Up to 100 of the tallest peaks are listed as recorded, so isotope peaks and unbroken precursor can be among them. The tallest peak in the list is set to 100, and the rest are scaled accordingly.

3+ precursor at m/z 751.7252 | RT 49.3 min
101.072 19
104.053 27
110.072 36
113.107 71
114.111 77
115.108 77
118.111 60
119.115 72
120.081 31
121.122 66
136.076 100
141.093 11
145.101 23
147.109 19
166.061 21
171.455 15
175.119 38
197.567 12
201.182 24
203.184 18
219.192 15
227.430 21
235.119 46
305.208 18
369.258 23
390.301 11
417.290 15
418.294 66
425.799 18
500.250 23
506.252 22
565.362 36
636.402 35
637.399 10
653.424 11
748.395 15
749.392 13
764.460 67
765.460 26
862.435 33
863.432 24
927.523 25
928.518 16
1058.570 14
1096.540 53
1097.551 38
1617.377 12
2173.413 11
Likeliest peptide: [iTRAQ8plex]-IFAQYMVPHNLETTER
Match confidence: 99%
Molecular formula: C94[13C]7H157N26[15N]O29S; Calculated mass: 2252.1566 Da; Mass error: -1.3 ppm; Share of listed intensity explained: 79%; Cleavages seen: 12 of 15; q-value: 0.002; Protein match: PDS5 cohesin associated factor B (PDS5B, A0A452DTN3); Residues: 458-473; Species: Capra hircus; Observed mass: 2252.154 Da
Explained peaks:
m/z 101.072: immonium Q
m/z 104.053: immonium M
m/z 110.072: immonium H
m/z 113.107: tag reporter
m/z 114.111: tag reporter
m/z 115.108: tag reporter
m/z 118.111: tag reporter
m/z 119.115: tag reporter
m/z 121.122: tag reporter
m/z 136.076: immonium Y
m/z 175.119: y1
m/z 235.119: int PH
m/z 390.301: a1
m/z 418.294: b1
m/z 500.250: y8++
m/z 506.252: y4
m/z 565.362: b2
m/z 636.402: b3
m/z 748.395: y6
m/z 749.392: y6 iso1
m/z 764.460: b4
m/z 765.460: b4 iso1
m/z 862.435: y7
m/z 863.432: y7 iso1
m/z 927.523: b5
m/z 928.518: b5 iso1
m/z 1058.570: b6
m/z 1096.540: y9
m/z 1097.551: y9 iso1

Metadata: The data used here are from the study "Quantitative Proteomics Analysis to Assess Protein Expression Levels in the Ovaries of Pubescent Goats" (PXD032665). The origin of the sample is Capra hircus. The sample: strain: Anhui white goat; material: ovary; itraq mix: prepubertal and pubertal ovaries. Peptides were produced with trypsin as the protease. The measurements were made on Q Exactive HF.